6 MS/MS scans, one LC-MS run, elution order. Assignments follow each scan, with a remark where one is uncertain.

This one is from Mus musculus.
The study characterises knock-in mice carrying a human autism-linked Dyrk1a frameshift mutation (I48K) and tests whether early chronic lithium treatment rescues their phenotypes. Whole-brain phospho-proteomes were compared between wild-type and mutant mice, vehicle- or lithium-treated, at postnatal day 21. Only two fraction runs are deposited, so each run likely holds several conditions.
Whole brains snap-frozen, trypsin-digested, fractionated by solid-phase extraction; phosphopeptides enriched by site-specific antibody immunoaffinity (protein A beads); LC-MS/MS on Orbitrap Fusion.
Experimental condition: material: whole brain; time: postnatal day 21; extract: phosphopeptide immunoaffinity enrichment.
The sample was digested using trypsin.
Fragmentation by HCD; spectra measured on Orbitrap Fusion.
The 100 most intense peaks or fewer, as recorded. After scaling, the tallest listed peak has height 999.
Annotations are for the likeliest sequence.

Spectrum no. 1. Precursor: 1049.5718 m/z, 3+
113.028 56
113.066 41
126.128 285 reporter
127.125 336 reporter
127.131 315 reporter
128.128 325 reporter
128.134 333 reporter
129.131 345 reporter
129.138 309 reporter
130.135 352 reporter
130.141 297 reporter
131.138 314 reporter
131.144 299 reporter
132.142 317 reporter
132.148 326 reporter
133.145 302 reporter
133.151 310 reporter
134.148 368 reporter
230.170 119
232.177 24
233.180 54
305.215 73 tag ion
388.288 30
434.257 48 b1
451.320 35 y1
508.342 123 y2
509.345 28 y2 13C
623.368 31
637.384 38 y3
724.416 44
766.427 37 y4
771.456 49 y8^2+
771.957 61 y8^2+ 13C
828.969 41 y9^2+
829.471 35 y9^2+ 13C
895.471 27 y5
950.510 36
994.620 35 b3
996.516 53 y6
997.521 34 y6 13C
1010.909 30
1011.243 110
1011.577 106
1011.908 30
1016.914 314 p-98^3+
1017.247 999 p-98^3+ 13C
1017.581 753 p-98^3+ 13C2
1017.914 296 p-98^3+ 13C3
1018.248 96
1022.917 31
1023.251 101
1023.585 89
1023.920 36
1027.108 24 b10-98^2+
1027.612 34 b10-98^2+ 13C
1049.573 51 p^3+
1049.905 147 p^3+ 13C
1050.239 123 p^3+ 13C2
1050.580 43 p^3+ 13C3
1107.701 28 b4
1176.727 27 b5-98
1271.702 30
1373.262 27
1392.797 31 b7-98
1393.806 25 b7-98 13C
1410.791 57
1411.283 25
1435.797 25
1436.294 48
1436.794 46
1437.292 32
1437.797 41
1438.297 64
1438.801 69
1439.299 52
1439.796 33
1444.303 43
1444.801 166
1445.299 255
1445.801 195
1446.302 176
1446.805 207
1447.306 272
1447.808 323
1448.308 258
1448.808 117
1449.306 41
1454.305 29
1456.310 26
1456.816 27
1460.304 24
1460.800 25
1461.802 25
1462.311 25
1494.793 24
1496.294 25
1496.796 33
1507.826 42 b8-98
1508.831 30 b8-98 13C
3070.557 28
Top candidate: (tmtpro)-EQK(tmtpro)LS(ph)TDDLK(tmtpro)TEEEGK(tmtpro)
Confidence: near certain, 99%
Other possibilities: none in contention

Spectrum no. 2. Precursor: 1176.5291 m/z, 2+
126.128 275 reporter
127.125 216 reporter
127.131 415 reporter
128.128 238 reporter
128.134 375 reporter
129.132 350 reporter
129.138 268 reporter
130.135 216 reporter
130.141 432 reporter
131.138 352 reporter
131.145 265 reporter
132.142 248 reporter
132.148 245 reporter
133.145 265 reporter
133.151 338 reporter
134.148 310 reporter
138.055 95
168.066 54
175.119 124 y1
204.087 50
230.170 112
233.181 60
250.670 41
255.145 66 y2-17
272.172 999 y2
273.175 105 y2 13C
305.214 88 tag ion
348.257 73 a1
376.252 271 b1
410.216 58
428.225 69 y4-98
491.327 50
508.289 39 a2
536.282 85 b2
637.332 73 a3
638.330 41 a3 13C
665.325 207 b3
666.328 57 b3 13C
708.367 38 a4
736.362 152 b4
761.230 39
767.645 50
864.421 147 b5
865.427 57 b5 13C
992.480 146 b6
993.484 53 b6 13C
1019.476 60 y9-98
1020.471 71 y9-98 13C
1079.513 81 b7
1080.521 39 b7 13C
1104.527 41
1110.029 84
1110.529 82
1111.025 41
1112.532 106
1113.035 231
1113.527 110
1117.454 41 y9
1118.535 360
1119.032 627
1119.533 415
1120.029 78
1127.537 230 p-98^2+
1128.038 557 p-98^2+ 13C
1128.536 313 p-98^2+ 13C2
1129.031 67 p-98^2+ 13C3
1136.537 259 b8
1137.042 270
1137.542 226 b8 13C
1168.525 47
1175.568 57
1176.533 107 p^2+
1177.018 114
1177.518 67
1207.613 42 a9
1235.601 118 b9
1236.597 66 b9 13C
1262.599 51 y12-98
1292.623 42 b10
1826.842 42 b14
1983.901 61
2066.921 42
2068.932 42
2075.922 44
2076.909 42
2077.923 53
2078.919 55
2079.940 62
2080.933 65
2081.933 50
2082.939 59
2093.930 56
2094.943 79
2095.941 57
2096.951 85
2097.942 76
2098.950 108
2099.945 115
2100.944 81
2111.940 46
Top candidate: (tmtpro)-AC(cam)EAQQSGVGFC(cam)NLSS(ph)PR
Confidence: near certain, 98%
Other possibilities: none in contention

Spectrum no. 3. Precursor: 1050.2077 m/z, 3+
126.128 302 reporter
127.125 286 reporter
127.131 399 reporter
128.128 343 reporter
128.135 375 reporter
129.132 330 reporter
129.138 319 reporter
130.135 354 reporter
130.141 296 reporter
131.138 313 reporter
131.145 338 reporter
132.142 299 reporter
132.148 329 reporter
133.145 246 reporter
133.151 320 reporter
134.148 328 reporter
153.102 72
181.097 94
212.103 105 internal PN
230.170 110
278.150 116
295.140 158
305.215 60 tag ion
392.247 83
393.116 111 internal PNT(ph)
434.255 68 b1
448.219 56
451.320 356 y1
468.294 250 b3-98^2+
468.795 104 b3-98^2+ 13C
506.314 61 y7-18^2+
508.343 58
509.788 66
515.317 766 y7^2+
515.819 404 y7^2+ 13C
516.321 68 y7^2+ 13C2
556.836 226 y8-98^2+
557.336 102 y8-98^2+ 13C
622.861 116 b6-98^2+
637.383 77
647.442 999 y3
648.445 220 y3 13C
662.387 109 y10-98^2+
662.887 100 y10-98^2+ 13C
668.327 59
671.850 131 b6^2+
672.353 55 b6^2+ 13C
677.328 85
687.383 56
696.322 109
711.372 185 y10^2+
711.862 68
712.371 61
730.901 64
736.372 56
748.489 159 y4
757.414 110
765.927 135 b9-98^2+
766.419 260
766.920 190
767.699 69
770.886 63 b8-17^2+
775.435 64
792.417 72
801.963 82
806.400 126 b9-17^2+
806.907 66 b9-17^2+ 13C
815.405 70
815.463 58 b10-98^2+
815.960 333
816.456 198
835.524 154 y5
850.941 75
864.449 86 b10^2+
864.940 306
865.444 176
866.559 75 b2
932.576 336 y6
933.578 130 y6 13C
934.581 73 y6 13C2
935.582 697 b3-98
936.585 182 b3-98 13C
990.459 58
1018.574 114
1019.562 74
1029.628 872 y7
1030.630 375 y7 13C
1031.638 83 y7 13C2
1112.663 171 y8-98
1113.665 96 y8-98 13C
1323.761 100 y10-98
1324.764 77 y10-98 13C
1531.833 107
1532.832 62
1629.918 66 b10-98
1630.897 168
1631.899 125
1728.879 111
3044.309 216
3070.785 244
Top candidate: (tmtpro)-EK(tmtpro)S(ph)PPDQSAVPNT(ph)PPSTPVK(tmtpro)
Confidence: near certain, 99%
Other possibilities: none in contention

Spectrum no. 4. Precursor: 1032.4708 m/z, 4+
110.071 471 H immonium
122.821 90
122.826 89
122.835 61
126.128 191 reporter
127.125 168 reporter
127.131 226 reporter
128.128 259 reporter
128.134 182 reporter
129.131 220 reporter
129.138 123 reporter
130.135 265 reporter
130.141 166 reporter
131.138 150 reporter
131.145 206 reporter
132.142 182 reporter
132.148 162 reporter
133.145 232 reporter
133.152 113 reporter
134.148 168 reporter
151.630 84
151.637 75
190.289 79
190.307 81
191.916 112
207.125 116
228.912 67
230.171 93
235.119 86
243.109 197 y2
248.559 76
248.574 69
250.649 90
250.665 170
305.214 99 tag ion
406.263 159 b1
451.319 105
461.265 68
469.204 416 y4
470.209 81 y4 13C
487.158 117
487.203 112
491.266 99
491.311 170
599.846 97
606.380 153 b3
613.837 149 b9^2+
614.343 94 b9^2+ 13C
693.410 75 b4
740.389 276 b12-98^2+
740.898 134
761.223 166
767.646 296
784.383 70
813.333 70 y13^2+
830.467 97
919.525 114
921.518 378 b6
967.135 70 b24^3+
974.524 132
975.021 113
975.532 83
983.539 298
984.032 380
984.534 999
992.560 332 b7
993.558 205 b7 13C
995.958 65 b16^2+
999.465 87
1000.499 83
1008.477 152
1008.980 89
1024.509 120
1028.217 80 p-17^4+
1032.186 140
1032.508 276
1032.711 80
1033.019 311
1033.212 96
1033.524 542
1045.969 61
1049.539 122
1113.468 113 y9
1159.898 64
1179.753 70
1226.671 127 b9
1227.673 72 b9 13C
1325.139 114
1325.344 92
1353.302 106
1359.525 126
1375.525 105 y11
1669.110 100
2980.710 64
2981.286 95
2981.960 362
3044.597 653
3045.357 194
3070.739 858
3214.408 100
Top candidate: (tmtpro)-TSLSLDAPHPSS(ph)PNSDNVGQLHIM(ox)DYNETHPEHS
Confidence: likely, 75%
Other possibilities: (tmtpro)-TSLSLDAPHPS(ph)SPNSDNVGQLHIM(ox)DYNETHPEHS [long shot, 15%]
Positional isomers that this scan does not fully resolve.

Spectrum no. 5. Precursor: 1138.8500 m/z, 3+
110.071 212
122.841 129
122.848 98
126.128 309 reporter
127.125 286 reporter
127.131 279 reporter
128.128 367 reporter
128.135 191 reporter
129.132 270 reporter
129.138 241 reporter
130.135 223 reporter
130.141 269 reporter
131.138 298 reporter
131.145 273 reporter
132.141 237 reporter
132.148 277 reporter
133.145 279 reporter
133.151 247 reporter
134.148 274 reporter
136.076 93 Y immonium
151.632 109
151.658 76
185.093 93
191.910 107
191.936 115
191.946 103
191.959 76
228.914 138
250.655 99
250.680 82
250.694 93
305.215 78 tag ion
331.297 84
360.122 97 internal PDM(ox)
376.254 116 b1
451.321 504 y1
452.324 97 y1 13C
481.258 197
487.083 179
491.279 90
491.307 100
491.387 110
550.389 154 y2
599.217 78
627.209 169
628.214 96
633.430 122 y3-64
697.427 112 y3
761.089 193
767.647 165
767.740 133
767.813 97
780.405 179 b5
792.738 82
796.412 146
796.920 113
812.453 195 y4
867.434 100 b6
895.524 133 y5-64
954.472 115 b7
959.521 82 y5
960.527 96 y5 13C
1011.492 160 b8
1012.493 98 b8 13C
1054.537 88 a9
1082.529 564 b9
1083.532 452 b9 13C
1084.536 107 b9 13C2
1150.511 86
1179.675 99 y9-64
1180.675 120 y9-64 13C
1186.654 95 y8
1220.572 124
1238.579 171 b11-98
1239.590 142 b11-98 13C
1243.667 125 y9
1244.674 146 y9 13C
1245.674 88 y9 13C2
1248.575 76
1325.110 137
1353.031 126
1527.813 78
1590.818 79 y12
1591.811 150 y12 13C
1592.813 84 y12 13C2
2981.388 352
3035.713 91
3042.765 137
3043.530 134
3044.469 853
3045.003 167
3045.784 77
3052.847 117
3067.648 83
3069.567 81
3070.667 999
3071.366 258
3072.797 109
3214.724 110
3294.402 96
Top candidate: (tmtpro)-ASTTDSSGASS(ph)PDM(ox)EPSYGGGLFDM(ox)VK(tmtpro)
Confidence: very likely, 85%
Other possibilities: (tmtpro)-ASTTDSSGAS(ph)SPDM(ox)EPSYGGGLFDM(ox)VK(tmtpro) [long shot, 10%]
Positional isomers that this scan does not fully resolve.

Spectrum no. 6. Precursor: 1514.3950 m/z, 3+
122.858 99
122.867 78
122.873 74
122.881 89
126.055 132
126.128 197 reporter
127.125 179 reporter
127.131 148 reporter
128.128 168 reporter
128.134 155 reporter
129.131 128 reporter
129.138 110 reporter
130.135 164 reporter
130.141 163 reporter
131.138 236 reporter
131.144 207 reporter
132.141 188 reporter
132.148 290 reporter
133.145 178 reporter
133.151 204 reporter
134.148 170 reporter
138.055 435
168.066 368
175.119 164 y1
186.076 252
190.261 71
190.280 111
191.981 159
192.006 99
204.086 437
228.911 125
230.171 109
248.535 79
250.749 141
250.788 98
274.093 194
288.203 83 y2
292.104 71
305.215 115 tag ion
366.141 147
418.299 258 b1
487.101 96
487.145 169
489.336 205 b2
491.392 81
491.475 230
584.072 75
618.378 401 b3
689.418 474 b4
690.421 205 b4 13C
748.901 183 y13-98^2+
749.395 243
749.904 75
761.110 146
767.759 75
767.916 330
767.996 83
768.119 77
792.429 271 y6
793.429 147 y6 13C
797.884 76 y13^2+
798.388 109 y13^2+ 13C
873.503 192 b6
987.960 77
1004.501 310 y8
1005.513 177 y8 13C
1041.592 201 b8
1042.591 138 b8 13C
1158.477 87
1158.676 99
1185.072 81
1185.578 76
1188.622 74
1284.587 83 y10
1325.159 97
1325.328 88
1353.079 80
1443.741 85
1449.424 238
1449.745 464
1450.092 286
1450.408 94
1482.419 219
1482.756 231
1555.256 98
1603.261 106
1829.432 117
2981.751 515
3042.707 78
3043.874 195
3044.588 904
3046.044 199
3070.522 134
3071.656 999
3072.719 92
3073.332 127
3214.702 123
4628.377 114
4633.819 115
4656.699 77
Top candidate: (tmtpro)-LAEAPSPAPTPSPTPLEDFGLQTSAS(ph)PGRLS(ph)PDFVEELR
Confidence: long shot, 30%
Other possibilities: (tmtpro)-LAEAPSPAPTPS(ph)PTPLEDFGLQTSASPGRLS(ph)PDFVEELR [long shot, 25%]; (tmtpro)-LAEAPSPAPT(ph)PSPTPLEDFGLQTSASPGRLS(ph)PDFVEELR [long shot, 15%]; (tmtpro)-LAEAPSPAPTPSPT(ph)PLEDFGLQTSASPGRLS(ph)PDFVEELR [long shot, 10%]; something unlisted [long shot, 20%]
Positional isomers that this scan does not fully resolve.